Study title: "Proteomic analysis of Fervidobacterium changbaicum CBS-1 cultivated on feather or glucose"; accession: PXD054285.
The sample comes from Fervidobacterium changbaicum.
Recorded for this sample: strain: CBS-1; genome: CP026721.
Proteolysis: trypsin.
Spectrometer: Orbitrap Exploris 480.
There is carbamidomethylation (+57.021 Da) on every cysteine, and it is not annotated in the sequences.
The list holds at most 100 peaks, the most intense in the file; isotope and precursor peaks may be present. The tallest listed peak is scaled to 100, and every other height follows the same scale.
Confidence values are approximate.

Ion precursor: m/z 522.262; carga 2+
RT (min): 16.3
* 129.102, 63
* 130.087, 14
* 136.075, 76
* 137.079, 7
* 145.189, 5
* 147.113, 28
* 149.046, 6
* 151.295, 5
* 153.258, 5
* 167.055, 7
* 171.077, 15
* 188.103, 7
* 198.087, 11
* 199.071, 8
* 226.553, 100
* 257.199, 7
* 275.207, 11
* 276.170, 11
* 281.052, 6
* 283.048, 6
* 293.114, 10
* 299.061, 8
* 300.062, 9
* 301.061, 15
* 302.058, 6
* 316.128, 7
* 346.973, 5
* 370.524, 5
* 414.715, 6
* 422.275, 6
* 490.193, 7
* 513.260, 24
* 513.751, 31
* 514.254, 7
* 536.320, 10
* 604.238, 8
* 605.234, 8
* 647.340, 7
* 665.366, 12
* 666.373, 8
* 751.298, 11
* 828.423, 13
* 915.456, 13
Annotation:
y1-H2O 129.102
y1-NH3 130.087
imm(Y) 136.075
imm(Y) 13C 137.079
y1 147.113
a2 188.103
b2-H2O 198.087
b2-NH3 199.071
y2 275.207
int(FK) 276.170
int(YE) 293.114
y6^2 414.715
y3 422.275
b4-H2O 490.193
parent-H2O^2 513.260
parent-NH3^2 513.751
parent-NH3^2 13C 514.254
y4 536.320
b5-H2O 604.238
y5 665.366
y5 13C 666.373
b6-H2O 751.298
y6 828.423
y7 915.456
Candidate: QSYENFKK (0.99)
PTMs: none
Chemical formula: C47H70N12O15
Calculated mass: 1042.5084 Da
Matched intensity: 63%
Bonds covered: 7 of 7
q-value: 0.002
From protein: Uncharacterized protein (CBS1_04960, A0ABX5QRW9)
Location: 423-430
Order not fixed by the main ion series: none